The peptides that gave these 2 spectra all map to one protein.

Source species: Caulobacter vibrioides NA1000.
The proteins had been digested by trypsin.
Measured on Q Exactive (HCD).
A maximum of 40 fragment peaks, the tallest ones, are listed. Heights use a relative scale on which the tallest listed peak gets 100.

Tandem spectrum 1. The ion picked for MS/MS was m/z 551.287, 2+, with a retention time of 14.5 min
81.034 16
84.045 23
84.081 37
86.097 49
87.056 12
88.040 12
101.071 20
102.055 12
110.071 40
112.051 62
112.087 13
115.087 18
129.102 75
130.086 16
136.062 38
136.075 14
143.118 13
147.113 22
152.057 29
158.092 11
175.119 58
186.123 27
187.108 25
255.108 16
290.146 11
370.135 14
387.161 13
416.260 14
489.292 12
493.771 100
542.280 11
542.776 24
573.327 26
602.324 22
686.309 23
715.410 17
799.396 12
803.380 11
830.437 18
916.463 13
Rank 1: DRDIGELQR (very high)
Fragment annotation:
81.034 16 ?
84.045 23 immonium E-18
84.081 37 ?
86.097 49 immonium L/I
87.056 12 ?
88.040 12 a1
101.071 20 immonium Q
102.055 12 immonium E
110.071 40 ?
112.051 62 ?
112.087 13 immonium R-17
115.087 18 ?
129.102 75 ?
130.086 16 ?
136.062 38 ?
136.075 14 ?
143.118 13 ?
147.113 22 ?
152.057 29 ?
158.092 11 y1-17
175.119 58 y1
186.123 27 ?
187.108 25 ?
255.108 16 b2-17
290.146 11 ?
370.135 14 b3-17
387.161 13 b3
416.260 14 y3
489.292 12 ?
493.771 100 y8^2
542.280 11 precursor-18^2
542.776 24 precursor-17^2
573.327 26 ?
602.324 22 y5
686.309 23 b6
715.410 17 y6
799.396 12 b7
803.380 11 ?
830.437 18 y7
916.463 13 ?

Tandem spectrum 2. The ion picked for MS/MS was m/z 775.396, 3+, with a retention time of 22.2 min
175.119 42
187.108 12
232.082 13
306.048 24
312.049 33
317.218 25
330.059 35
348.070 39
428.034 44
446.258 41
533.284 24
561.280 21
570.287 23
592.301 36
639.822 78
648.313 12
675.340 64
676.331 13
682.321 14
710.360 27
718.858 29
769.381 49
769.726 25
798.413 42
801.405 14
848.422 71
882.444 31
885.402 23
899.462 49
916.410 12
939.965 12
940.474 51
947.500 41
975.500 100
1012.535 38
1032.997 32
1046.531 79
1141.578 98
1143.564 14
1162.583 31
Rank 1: EAVRAGVDTIEHASLVDDEGIK (very high)
Fragment annotation:
175.119 42 ?
187.108 12 ?
232.082 13 ?
306.048 24 ?
312.049 33 ?
317.218 25 y3
330.059 35 ?
348.070 39 ?
428.034 44 ?
446.258 41 y4
533.284 24 ?
561.280 21 y5
570.287 23 ?
592.301 36 y11^2
639.822 78 b12^2
648.313 12 y12-17^2
675.340 64 b13^2
676.331 13 ?
682.321 14 ?
710.360 27 ?
718.858 29 b14^2
769.381 49 precursor-18^3
769.726 25 precursor-17^3
798.413 42 b8
801.405 14 ?
848.422 71 ?
882.444 31 b17^2
885.402 23 ?
899.462 49 b9
916.410 12 ?
939.965 12 b18^2
940.474 51 ?
947.500 41 ?
975.500 100 y9
1012.535 38 b10
1032.997 32 b20^2
1046.531 79 y10
1141.578 98 b11
1143.564 14 ?
1162.583 31 precursor^2

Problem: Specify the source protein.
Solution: L-lysine/L-arginine carboxypeptidase (CCNA_02754, A0A0H3CAM5).

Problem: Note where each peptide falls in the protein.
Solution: EAVRAGVDTIEHASLVDDEGIK (264-285), DRDIGELQR (321-329).

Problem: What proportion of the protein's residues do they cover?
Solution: 7% of the protein: 31 of 432 residues.